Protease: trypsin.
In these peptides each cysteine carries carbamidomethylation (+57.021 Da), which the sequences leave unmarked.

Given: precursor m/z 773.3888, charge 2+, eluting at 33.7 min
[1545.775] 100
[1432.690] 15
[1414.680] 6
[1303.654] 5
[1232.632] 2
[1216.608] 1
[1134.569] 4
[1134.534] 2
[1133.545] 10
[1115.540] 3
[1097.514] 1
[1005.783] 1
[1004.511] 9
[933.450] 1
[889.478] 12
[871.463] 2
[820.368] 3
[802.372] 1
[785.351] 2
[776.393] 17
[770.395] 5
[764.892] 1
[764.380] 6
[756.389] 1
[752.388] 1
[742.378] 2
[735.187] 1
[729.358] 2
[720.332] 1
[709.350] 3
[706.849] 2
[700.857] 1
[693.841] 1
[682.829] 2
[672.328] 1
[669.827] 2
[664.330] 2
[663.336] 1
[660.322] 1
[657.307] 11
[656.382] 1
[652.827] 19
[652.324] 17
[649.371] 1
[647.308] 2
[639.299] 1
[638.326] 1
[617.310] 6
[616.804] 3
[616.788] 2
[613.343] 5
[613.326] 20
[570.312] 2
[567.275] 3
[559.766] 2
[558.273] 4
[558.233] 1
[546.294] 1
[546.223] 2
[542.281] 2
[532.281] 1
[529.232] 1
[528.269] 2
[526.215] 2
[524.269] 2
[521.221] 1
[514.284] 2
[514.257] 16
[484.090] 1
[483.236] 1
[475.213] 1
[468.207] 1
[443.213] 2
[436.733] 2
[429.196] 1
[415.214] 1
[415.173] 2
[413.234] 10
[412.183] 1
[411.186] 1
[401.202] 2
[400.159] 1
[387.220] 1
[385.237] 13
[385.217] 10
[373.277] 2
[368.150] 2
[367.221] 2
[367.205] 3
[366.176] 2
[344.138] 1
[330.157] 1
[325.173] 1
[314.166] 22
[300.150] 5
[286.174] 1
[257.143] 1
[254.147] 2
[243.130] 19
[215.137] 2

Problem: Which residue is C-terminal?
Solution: The residue is lysine (K).

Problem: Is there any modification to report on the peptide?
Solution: Negative.

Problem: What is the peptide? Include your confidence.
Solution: IEAVEDLYVEHTK
Est. probability: 99%

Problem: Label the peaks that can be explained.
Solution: 215.137: a2, 243.130: b2, 286.174: a3, 314.166: b3, 366.176: internal-VEH, 367.205: y3-H2O, 385.217: y3, 413.234: b4, 429.196: internal-EAVE, 436.733: y7-NH3²⁺, 514.257: y4, 514.284: a5, 521.221: internal-EDLY, 524.269: b5-H2O, 542.281: b5, 558.273: y9-H2O²⁺, 567.275: y9²⁺, 613.326: y5, 616.804: y10²⁺, 639.299: b6-H2O, 652.324: y11²⁺, 652.827: y11²⁺+i, 657.307: b6, 752.388: b7-H2O, 764.380: p-H2O²⁺, 764.892: p-NH3²⁺, 770.395: b7, 776.393: y6, 871.463: y7-H2O, 889.478: y7, 933.450: b8, 1004.511: y8, 1115.540: y9-H2O, 1133.545: y9, 1232.632: y10, 1303.654: y11, 1414.680: y12-H2O, 1432.690: y12, 1545.775: p

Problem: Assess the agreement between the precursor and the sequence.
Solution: The theoretical value, m/z 773.3934, yields a relative error of -5.9 ppm.

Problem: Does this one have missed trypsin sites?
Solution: No, none.